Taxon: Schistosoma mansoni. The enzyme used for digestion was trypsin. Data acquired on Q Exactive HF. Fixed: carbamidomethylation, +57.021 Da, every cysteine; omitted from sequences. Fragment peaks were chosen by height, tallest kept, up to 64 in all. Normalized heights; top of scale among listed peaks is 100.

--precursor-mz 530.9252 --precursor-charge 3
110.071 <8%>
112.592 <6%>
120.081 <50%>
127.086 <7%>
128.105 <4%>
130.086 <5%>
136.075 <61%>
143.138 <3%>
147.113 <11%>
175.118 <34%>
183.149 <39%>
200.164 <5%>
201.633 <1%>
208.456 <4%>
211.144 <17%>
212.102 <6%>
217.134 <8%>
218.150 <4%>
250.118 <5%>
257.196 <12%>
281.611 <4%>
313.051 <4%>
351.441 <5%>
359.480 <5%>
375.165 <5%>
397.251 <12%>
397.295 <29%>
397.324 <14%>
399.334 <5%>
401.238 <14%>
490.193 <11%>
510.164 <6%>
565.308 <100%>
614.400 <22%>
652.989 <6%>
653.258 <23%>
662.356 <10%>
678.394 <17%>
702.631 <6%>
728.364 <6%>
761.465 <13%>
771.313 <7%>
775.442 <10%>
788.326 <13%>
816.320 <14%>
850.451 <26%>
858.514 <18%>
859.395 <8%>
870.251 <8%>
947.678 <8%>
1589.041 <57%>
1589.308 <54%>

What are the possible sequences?
YPNYDYPINYIR 0.99

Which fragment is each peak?
imm(Y) at 136.075 | y1 at 175.118 | b3 at 375.165 | internal PNYD at 490.193 | y4 at 565.308 | b5 at 653.258 | y5 at 678.394 | y6 at 775.442 | a6 at 788.326 | b6 at 816.320

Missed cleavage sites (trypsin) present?
None present.